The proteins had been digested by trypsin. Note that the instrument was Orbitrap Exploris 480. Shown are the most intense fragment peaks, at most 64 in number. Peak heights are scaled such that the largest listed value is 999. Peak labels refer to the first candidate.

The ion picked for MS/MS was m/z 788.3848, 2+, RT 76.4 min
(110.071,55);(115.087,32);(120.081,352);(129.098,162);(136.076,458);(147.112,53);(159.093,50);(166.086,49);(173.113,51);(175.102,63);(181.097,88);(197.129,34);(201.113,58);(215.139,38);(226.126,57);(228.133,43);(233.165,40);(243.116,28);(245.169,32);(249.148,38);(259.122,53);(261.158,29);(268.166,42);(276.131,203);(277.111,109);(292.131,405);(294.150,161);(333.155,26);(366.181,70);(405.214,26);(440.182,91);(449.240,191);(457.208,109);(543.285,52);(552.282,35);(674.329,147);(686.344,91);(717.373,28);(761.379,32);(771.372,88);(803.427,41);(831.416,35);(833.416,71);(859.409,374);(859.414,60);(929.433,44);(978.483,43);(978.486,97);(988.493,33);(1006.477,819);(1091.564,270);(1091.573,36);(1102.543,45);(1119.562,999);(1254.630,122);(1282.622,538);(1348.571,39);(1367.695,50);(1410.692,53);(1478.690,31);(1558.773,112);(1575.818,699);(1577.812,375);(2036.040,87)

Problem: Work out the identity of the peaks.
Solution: [(166.09, "y1"), (457.21, "y3"), (543.29, "b5"), (674.33, "b6"), (366.18, "b7(2+)"), (859.41, "b8"), (1006.48, "b9"), (1119.56, "b10"), (1282.62, "b11"), (1410.69, "b12"), (440.18, "y3-17"), (552.28, "y4-18"), (1102.54, "b10-17"), (831.42, "a8"), (978.48, "a9"), (1091.56, "a10"), (1254.63, "a11"), (233.17, "int(FI-28)"), (261.16, "int(FI)"), (292.13, "int(YQ)"), (333.16, "int(GQF)"), (405.21, "int(IYQ)"), (120.08, "imm. F"), (136.08, "imm. Y")]

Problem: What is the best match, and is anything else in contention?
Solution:
* DRVTAMGQFIYQF | secure

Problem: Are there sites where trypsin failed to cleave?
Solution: Cleavage was missed after R2, for a total of 1.

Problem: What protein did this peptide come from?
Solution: Serum albumin 2 (EOD39_11471, A0A662YVA5, Acipenser ruthenus), residues 192 to 204.